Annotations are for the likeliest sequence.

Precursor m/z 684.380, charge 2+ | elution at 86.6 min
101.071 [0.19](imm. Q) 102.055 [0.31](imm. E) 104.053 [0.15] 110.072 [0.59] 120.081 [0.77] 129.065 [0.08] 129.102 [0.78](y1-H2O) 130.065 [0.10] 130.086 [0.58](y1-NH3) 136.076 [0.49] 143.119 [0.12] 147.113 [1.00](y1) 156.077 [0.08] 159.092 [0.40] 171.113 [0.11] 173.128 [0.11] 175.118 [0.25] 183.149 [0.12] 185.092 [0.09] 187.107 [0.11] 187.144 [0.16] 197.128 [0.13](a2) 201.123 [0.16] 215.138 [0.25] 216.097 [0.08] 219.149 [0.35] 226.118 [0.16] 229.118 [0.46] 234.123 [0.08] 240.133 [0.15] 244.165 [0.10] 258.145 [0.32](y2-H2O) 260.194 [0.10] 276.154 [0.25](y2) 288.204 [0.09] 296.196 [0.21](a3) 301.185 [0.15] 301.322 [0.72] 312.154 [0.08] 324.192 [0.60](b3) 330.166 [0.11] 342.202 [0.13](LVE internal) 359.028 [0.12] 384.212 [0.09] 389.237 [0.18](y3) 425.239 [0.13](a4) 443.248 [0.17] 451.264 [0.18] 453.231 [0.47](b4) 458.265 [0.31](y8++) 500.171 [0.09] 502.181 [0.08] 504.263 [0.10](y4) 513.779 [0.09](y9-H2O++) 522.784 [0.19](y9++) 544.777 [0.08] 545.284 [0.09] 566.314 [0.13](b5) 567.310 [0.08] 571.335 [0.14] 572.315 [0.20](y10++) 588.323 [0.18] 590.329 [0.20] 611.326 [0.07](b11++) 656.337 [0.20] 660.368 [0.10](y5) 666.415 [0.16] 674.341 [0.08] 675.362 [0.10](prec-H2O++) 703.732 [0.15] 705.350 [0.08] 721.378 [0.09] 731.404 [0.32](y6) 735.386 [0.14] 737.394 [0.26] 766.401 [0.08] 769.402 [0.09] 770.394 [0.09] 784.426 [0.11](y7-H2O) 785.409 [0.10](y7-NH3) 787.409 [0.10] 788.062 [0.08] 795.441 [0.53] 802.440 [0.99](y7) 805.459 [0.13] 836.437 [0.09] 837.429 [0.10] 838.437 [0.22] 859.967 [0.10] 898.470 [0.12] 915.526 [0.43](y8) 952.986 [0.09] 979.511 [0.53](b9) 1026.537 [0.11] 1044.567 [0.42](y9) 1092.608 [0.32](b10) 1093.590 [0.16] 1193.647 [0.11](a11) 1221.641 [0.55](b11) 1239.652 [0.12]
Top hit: (-17.03)-QLVEIAARDIEK
Estimated confidence: 0.99
Also possible: none close
Chemical formula: C60H102N16O20 | Monoisotopic mass: 1366.7456 Da | Intensity explained: 47% | Backbone bonds with an ion: 10 of 11 | Protein: Voltage-dependent calcium channel subunit alpha-2/delta-1 (Cacna2d1, O08532) | Residues: 77-88 | Organism: Mus musculus | Observed mass: 1366.745 Da

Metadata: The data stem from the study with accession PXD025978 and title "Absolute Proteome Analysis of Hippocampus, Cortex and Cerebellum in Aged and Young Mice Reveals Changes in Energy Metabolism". Source species: Mus musculus. Sample details: strain: C57BL/10J; extract: SDS lysate, MED FASP LysC and trypsin digest. Enzymatic digestion was performed using trypsin. Acquired on Q Exactive HF with HCD.